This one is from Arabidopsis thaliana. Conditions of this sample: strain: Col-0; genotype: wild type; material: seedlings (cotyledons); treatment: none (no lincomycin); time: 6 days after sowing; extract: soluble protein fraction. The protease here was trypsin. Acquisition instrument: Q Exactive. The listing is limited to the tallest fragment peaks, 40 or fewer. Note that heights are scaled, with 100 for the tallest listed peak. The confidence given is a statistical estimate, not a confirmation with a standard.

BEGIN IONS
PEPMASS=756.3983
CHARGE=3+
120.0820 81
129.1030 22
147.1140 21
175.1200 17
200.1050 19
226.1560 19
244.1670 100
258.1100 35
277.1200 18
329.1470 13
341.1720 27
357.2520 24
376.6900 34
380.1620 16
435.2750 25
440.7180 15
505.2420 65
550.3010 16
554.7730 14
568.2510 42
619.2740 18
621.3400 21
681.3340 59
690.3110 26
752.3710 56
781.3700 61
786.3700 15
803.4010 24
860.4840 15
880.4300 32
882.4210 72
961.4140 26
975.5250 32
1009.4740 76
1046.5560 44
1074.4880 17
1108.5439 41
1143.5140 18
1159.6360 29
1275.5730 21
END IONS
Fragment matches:
y1 +K 147.1140
y2 +P 244.1670
y3 +L 357.2520
y7 860.4840
y8 +D 975.5250
y9 +A 1046.5560
y10 +L 1159.6360
b5 568.2510
b6 +L 681.3340
b6²⁺ 341.1720
b7 +A 752.3710
b7²⁺ 376.6900
b8 +Q 880.4300
b8²⁺ 440.7180
b9 +E 1009.4740
b9²⁺ 505.2420
b10 +V 1108.5439
b10²⁺ 554.7730
y1-H2O 129.1030
y2-H2O 226.1560
y11-NH3²⁺ 621.3400
internal AQ 200.1050
internal QE 258.1100
internal FE 277.1200
internal AQE 329.1470
imm. F 120.0820
Shortlist:
- HTNSQLAQEVLADFENLLPK | 99%
Modified residues: none
Chemical formula: C100H159N27O33
Order taken from the database: H1-Q5, F14-L17